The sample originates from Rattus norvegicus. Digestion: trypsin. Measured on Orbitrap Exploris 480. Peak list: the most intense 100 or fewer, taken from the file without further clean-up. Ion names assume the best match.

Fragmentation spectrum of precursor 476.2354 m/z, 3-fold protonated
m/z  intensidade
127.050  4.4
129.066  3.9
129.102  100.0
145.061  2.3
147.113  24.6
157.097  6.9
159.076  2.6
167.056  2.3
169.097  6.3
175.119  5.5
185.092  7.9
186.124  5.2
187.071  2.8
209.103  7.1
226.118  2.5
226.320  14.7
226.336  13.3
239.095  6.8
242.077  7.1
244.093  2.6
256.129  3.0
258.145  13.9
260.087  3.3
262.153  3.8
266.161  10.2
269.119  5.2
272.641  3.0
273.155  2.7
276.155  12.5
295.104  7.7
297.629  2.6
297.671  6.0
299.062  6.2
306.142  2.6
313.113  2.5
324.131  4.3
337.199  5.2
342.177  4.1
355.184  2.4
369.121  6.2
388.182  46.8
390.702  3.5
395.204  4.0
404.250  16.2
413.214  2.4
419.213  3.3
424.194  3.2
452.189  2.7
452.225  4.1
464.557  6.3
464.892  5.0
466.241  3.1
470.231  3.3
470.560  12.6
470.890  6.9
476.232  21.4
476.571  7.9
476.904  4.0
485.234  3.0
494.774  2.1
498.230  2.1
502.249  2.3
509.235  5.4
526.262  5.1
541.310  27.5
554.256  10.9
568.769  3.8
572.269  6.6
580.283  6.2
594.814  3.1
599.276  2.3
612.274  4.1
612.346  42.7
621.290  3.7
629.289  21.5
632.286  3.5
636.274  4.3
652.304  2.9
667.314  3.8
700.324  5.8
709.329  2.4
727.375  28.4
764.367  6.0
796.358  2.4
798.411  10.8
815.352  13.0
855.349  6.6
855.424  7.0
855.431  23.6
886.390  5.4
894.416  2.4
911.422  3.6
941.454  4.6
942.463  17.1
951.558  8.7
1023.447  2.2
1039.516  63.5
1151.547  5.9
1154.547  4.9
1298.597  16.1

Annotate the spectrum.
147.113 y1, 276.155 y2, 404.250 y3, 541.310 y4, 612.346 y5, 727.375 y6, 798.411 y7, 855.431 y8, 942.463 y9, 1039.516 y10, 1154.547 y11, 621.290 y12 2+, 1298.597 y13, 186.124 b2, 273.155 b3, 388.182 b4, 485.234 b5, 572.269 b6, 629.289 b7, 700.324 b8, 815.352 b9, 886.390 b10, 1023.447 b11, 1151.547 b12, 129.102 y1-H2O, 258.145 y2-H2O, 262.153 y4-H2O 2+, 297.671 y5-H2O 2+, 355.184 y6-H2O 2+, 390.702 y7-H2O 2+, 419.213 y8-H2O 2+, 568.769 y11-H2O 2+, 169.097 b2-NH3, 256.129 b3-NH3, 554.256 b6-H2O, 306.142 b7-H2O 2+, 632.286 b13-NH3 2+, 470.231 precursor-H2O 3+, 470.560 precursor-NH3 3+, 476.232 precursor 3+, 127.050 int. GS-H2O, 129.066 int. GA, 145.061 int. GS, 157.097 int. PS-CO, 159.076 int. AD-CO, 185.092 int. PS, 187.071 int. AD, 209.103 int. AH, 242.077 int. GSD-H2O, 244.093 int. GAD, 260.087 int. GSD, 266.161 int. HK, 324.131 int. DAH, 337.199 int. AHK, 395.204 int. HKE, 452.225 int. DAHK, 466.241 int. AHKE, 470.890 precursor-NH3 3+ iso1, 476.571 precursor 3+ iso1, 476.904 precursor 3+ iso2

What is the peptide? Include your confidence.
  KGSDPSGADAHKEK (confidence 99%)

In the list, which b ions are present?
b2, b3, b4, b5, b6, b7, b8, b9, b10, b11 and b12.

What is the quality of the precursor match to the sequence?
The m/z calculates to 476.2355, so the error is -0.3 ppm.